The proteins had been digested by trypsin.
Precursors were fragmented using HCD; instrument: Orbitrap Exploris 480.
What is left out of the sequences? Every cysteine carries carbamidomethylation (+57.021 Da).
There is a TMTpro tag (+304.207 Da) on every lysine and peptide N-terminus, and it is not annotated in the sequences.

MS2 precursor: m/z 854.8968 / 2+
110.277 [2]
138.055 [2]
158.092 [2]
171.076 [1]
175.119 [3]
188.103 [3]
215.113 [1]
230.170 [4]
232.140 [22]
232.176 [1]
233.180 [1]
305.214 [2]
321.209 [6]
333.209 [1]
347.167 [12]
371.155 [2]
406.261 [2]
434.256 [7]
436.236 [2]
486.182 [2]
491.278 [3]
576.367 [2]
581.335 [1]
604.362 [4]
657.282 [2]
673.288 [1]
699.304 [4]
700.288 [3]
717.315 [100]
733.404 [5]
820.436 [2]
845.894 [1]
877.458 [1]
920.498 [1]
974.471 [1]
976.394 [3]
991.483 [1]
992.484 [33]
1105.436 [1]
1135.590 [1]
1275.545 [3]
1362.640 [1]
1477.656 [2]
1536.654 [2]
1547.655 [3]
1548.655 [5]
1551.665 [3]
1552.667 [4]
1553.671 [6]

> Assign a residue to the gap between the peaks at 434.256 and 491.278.
Observed difference: 57.022. Matching residue: glycine (G). Residue mass: 57.021.

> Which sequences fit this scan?
EGIESGDPGTDDGR
Estimated probability: 99%
Alternative assignments: nothing close

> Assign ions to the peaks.
158.09 -> y(1)-17; 175.12 -> y(1); 215.11 -> y(2)-17; 232.14 -> y(2); 305.21 -> whole tag; 347.17 -> y(3); 371.16 -> DPGT internal; 406.26 -> a(1); 434.26 -> b(1); 486.18 -> PGTDD internal; 491.28 -> b(2); 576.37 -> a(3); 604.36 -> b(3); 699.30 -> y(7)-18; 700.29 -> y(7)-17; 717.32 -> y(7); 733.40 -> b(4); 820.44 -> b(5); 845.89 -> prec-18^2; 877.46 -> b(6); 974.47 -> b(7)-18; 976.39 -> y(10); 992.48 -> b(7); 1105.44 -> y(11); 1275.55 -> y(13); 1362.64 -> b(11); 1477.66 -> b(12)

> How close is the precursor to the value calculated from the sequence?
The m/z calculates to 854.9009, so the error is -4.8 ppm.

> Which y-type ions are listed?
y1, y2, y3, y7, y10, y11 and y13.